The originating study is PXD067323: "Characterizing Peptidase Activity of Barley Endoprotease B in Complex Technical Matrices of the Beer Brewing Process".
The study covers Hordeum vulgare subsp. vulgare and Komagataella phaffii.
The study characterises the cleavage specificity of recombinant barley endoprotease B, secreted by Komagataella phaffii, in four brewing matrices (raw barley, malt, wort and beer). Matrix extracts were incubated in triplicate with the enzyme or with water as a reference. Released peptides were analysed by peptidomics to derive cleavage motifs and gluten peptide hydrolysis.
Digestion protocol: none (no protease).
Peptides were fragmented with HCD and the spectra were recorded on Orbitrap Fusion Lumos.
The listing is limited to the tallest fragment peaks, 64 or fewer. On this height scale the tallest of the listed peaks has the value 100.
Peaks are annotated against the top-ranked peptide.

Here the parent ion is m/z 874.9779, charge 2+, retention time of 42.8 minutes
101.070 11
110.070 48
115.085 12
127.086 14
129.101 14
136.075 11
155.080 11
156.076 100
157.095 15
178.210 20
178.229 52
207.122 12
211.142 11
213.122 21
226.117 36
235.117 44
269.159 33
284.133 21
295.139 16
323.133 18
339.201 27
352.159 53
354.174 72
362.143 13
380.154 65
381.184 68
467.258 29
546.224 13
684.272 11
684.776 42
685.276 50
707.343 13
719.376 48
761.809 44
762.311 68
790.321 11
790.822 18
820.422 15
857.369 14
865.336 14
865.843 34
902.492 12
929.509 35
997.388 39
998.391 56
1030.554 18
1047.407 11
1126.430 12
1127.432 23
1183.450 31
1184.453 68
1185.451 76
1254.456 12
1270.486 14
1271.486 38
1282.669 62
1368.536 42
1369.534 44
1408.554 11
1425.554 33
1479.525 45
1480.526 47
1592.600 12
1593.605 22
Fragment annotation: y(2) +HQ = 284.13; y(3) +P = 381.18; y(6) +PLQ = 719.38; y(8) +PL = 929.51; y(11) +PQQ = 1282.67; b(2) +IP = 211.14; b(3) +Q = 339.20; b(4) +Q = 467.26; b(7) +PQQ = 820.42; b(9) +PL = 1030.55; imm(Q) = 101.07; imm(H) = 110.07
Possible sequences:
- IPQQPQQPLPLQPHQ	near certain
Error: +2.5 ppm
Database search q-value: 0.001
From protein: C hordein (I6TEV8)
Location: 277-291
Taxon: Hordeum vulgare